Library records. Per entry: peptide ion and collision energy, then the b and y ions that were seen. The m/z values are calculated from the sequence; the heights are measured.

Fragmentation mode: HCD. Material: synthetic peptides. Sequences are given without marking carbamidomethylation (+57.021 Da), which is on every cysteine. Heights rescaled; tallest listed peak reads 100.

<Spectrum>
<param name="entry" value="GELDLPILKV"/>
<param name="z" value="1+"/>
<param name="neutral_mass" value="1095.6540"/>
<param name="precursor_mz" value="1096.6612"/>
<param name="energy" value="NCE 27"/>
<masses>187.07 246.18 300.16 359.27 415.18 528.27 569.40 625.32 682.49 738.40 797.51 851.49 910.60 979.58</masses>
<heights>2 6 3 9 14 27 100 14 40 44 5 50 10 10</heights>
<ann>"b2" "y2" "b3" "y3" "b4" "b5" "y5" "b6" "y6" "b7" "y7" "b8" "y8" "b9"</ann>
</Spectrum>

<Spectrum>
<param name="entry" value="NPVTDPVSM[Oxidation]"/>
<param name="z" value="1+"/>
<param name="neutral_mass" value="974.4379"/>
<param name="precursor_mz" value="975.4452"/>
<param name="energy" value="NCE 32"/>
<masses>166.05 212.10 253.09 311.17 412.22 449.21 527.25 564.23 624.30 665.28 723.37 810.40 861.40</masses>
<heights>4 19 57 43 11 100 26 9 4 4 8 3 8</heights>
<ann>"y1" "b2" "y2" "b3" "b4" "y4" "b5" "y5" "b6" "y6" "b7" "b8" "y8"</ann>
</Spectrum>

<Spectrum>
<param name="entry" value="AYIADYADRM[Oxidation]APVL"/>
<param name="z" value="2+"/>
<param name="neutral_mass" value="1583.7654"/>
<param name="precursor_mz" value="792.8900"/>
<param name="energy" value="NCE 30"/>
<masses>132.10 231.17 235.11 328.22 348.19 399.26 419.23 520.25 534.26 593.76 629.28 677.81 697.32 702.40 757.37 817.42 888.46 1039.48 1051.52 1166.55 1186.52 1237.59 1257.56 1350.67 1453.68</masses>
<heights>3 5 100 54 46 6 11 7 9 14 7 2 4 10 3 13 27 5 24 35 8 45 55 8 2</heights>
<ann>"y1" "y2" "b2" "y3" "b3" "y4" "b4" "b9²⁺" "b5" "b10²⁺" "b11²⁺" "b12²⁺" "b6" "y6" "y13²⁺" "y7" "y8" "b9" "y9" "y10" "b10" "y11" "b11" "y12" "b13"</ann>
</Spectrum>

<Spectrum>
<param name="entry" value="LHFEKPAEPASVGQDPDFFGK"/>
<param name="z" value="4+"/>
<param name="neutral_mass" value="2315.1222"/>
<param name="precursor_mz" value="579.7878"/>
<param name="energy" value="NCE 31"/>
<masses>147.11 204.13 251.15 351.20 355.68 398.22 403.21 412.23 413.19 476.75 498.27 525.27 527.26 536.27 560.79 597.30 604.31 613.30 653.84 682.35 710.35 746.38 803.90 823.45 825.38 952.49 1010.46 1120.58</masses>
<heights>14 16 46 18 60 9 4 2 3 8 22 4 9 3 14 4 63 20 19 21 100 5 6 5 33 10 7 3</heights>
<ann>"y1" "y2" "b2" "y3" "y6²⁺" "b3" "b11³⁺" "b7²⁺" "y7²⁺" "b8²⁺" "y4" "b9²⁺" "b4" "b15³⁺" "b10²⁺" "y17³⁺" "b11²⁺" "y5" "b12²⁺" "b13²⁺" "y6" "b14²⁺" "b15²⁺" "b7" "y7" "b8" "y9" "b10"</ann>
</Spectrum>